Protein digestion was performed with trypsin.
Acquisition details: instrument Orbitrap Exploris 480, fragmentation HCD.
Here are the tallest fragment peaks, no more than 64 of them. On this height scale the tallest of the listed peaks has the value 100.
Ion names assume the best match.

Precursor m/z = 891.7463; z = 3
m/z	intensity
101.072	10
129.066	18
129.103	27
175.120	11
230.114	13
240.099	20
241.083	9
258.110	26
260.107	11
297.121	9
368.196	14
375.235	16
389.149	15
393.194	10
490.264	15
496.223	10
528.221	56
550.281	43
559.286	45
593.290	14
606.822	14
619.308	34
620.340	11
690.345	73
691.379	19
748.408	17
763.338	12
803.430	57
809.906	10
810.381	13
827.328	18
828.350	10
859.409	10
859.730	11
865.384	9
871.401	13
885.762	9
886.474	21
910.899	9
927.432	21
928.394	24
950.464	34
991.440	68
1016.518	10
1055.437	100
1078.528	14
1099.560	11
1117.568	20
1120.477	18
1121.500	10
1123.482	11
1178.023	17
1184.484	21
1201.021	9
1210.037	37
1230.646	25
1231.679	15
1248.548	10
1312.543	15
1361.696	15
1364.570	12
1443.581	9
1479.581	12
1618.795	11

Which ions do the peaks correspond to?
| m/z | ion |
|---|---|
| 175.12 | y1 |
| 393.19 | y3 |
| 827.33 | y7 |
| 1055.44 | y9 |
| 528.22 | y9++ |
| 1184.48 | y10 |
| 1312.54 | y11 |
| 1443.58 | y12 |
| 620.34 | b6 |
| 691.38 | b7 |
| 748.41 | b8 |
| 1016.52 | b11 |
| 1117.57 | b12 |
| 559.29 | b12++ |
| 1230.65 | b13 |
| 1361.70 | b14 |
| 1618.80 | b16 |
| 809.91 | b16++ |
| 991.44 | y9-CH4SO |
| 496.22 | y9-CH4SO++ |
| 1120.48 | y10-CH4SO |
| 1248.55 | y11-CH4SO |
| 1099.56 | b12-H2O |
| 550.28 | b12-H2O++ |
| 606.82 | b13-H2O++ |
| 230.11 | internal-TAG |
| 389.15 | internal-MQE |
| 101.07 | immonium Q |

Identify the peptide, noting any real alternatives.
KAFTATAGPGNTLMQEPMSM(+15.99)AEAM(+15.99)R
Confidence in the match: 0.85
Next best: KAFTATAGPGNTLMQEPM(+15.99)SMAEAM(+15.99)R, probability 0.15
Positional isomers that this scan does not fully resolve.